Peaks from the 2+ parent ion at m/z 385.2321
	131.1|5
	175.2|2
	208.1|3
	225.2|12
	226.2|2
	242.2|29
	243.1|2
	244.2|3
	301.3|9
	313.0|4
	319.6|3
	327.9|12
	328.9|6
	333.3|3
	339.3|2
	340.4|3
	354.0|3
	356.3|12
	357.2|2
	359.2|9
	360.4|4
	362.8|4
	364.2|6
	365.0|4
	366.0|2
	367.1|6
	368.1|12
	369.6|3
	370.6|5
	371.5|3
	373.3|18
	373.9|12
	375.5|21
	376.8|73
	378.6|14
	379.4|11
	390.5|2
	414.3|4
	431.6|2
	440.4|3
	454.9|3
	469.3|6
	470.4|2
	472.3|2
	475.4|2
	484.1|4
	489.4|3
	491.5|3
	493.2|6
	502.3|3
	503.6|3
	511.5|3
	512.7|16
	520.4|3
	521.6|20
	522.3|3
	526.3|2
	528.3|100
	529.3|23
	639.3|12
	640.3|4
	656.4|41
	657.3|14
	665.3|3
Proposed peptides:
* IQNLGPK 99%
PTMs: none | Formula: C34H60N10O10 | Precursor mass error: +0.3 ppm | Explained intensity: 45% | Backbone bonds with an ion: 5 of 6 | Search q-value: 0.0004 | Neutral mass: 768.450 Da | Order taken from the database: P6-K7
Peak annotations:
b2-NH3: 225.2
b2: 242.2
y2: 244.2
y3: 301.3
b3: 356.3
b3 M+1: 357.2
y4: 414.3
b4: 469.3
b4 M+1: 470.4
b5: 526.3
y5: 528.3
y5 M+1: 529.3
y6-NH3: 639.3
y6-NH3 M+1: 640.3
y6: 656.4
y6 M+1: 657.3

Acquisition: The material is from Magallana gigas. Sample details: material: gill mitochondria; extract: phosphoprotein-enriched mitochondrial proteins. Proteolytic enzyme: trypsin. Fragment m/z values are accurate only to about 0.5.